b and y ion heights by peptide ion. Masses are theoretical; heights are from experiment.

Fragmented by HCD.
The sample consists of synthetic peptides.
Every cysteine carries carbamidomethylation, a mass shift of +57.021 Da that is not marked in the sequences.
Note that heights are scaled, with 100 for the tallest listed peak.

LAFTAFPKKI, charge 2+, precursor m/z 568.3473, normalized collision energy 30
132.102 16 y1
185.128 83 b2
260.197 31 y2
332.197 16 b3
388.292 9 y3
402.753 12 y7++
433.245 12 b4
476.287 100 y8++
485.345 75 y4
502.800 22 b9++
504.282 10 b5
511.805 47 y9++
632.413 36 y5
651.350 4 b6
703.450 52 y6
748.403 3 b7
804.498 68 y7
951.566 75 y8
1004.593 7 b9
1022.603 33 y9

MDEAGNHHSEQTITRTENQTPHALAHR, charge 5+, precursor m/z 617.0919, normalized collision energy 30
175.119 52 y1
247.075 100 b2
352.701 20 y6++
376.117 31 b3
383.215 22 y3
401.228 84 y7++
451.751 6 y8++
496.299 45 y4
567.336 89 y5
572.802 5 y10++
615.994 8 y16+++
658.680 19 y17+++
701.695 8 y18+++
704.395 25 y6
730.705 58 y19+++
776.391 53 y20+++
801.448 83 y7
822.078 6 y21+++
1095.554 6 y19++

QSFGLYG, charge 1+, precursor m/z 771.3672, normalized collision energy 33
216.098 67 b2
239.103 100 y2
363.166 60 b3
420.188 87 b4
533.272 27 b5
556.277 13 y5

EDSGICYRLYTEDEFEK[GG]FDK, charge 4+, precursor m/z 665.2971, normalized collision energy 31
147.113 37 y1
245.077 55 b2
262.140 39 y2
326.177 5 y4++
389.130 5 b4
390.698 7 y5++
409.208 64 y3
464.232 44 y6++
502.214 4 b5
528.753 5 y7++
586.267 17 y8++
650.788 6 y9++
651.346 78 y4
666.314 24 y14+++
679.806 12 b11++
701.312 17 y10++
719.658 34 y15+++
757.353 20 y16+++
776.360 9 y17+++
780.389 100 y5
839.386 11 y12++
917.436 9 y13++
927.457 79 y6
998.968 15 y14++
1056.500 22 y7
1078.983 48 y15++
1171.527 32 y8
1300.569 9 y9
1401.617 7 y10

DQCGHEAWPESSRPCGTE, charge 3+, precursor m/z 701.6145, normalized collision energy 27
148.060 22 y1
244.093 36 b2
249.108 7 y2
399.645 6 b7++
492.685 13 b8++
541.211 4 b9++
560.240 100 y10++
563.213 12 y5
598.204 5 b5
653.280 3 y11++
719.314 5 y6
727.246 7 b6
770.815 11 b13++
798.284 44 b7
806.346 12 y7
893.378 40 y8
899.357 6 b15++
927.868 6 b16++
930.375 8 y16++
978.392 10 b17++
984.363 59 b8
1022.421 21 y9
1119.474 38 y10

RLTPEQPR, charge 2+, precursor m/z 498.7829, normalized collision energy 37
175.119 34 y1
234.650 3 b4++
270.192 9 b2
272.172 29 y2
299.171 5 b5++
313.666 10 y5++
364.190 1 y6++
371.240 36 b3
400.230 43 y3
411.727 1 b7++
529.273 6 y4
597.336 100 b5
626.326 72 y5
725.394 70 b6
727.373 51 y6
822.447 11 b7
840.457 66 y7

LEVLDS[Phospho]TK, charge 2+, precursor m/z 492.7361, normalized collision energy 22
147.113 2 y1
243.134 87 b2
248.160 3 y2
342.202 15 b3
371.673 6 y6++
415.159 3 y3
436.194 1 y7++
455.286 3 b4
530.186 10 y4
570.313 1 b5
643.270 34 y5
742.338 100 y6
871.381 14 y7